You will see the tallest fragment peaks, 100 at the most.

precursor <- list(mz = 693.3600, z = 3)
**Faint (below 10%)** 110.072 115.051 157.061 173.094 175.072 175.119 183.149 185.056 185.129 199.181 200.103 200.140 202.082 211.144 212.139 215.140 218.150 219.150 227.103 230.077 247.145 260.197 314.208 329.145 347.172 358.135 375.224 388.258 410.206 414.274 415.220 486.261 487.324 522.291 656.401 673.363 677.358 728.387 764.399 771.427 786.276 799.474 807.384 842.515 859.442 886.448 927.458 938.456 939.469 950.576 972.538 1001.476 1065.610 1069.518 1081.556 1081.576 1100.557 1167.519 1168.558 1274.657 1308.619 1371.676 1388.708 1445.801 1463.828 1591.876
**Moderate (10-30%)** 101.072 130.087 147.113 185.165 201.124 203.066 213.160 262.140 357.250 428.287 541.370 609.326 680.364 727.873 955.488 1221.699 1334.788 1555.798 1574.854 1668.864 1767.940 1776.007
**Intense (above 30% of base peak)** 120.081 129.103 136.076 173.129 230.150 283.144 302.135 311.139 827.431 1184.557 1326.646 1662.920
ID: YFVITKPEVDDDDLPLAK
Estimated probability: 99%
Other possibilities: none
Molecular formula: C96H148N20O31; Intensity explained: 44%; Bond coverage: 14 of 17; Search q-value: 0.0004; Source protein: Uncharacterized protein (Tb03.5L5.570, Q580T8); Residues: 6-23; Residues whose order the peaks leave open: Y1-F2, P7-E8, P15-L16
Marked peaks: 120.081: imm(F) | 129.103: y_1-H2O | 130.087: y_1-NH3 | 136.076: imm(Y) | 147.113: y_1 | 200.140: y_2-H2O | 201.124: y_2-NH3 | 218.150: y_2 | 283.144: a_2 | 311.139: b_2 | 314.208: y_3-NH3 | 410.206: b_3 | 428.287: y_4 | 541.370: y_5 | 656.401: y_6 | 727.873: y_13 2+ | 771.427: y_7 | 886.448: y_8 | 1001.476: y_9 | 1100.557: y_10 | 1308.619: y_12-H2O | 1326.646: y_12 | 1555.798: y_14 | 1668.864: y_15 | 1767.940: y_16

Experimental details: Species sampled: Trypanosoma brucei. Sample details: material: cells; time: bloodstream form. Digestion protease: trypsin. These spectra were measured on Q Exactive. Processing: isotope clusters collapsed and converted to charge 1; other peaks left as measured.